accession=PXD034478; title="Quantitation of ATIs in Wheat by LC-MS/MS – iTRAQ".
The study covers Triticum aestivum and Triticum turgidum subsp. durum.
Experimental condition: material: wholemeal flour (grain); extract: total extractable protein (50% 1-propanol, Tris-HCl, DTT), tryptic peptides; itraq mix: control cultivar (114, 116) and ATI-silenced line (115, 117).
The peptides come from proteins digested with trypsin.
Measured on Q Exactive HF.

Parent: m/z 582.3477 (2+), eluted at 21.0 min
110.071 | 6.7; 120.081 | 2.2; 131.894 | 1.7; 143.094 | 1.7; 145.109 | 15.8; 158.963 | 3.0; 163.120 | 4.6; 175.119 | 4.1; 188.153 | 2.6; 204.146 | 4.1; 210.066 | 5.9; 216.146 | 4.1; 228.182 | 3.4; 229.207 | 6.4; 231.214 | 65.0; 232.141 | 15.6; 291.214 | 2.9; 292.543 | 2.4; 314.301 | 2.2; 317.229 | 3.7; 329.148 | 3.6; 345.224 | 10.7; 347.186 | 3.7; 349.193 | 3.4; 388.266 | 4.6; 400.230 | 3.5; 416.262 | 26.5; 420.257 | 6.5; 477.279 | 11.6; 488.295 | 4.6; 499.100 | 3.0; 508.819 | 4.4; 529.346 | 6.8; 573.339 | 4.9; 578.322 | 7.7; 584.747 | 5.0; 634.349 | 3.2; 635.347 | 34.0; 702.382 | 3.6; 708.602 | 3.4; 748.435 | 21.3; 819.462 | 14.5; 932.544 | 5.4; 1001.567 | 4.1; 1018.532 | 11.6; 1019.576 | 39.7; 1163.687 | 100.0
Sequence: [+144.1021]-SLALGTGK[+144.1021]E
Match probability: 0.99
PTMs: an iTRAQ 4-plex tag on the N-terminus and an iTRAQ 4-plex tag on K8
Mass error: +0.6 ppm
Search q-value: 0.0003
Observed mass: 1162.681 Da
Order not fixed by the main ion series: none
Assigned peaks: 420.257 = y2, 477.279 = y3, 578.322 = y4, 635.347 = y5, 748.435 = y6, 819.462 = y7, 932.544 = y8, 232.141 = b1, 345.224 = b2, 416.262 = b3, 529.346 = b4, 508.819 = b8^2, 204.146 = a1, 317.229 = a2, 388.266 = a3, 573.339 = parent-18^2, 1163.687 = parent, 488.295 = int. GTGK[+144.1021], 145.109 = whole tag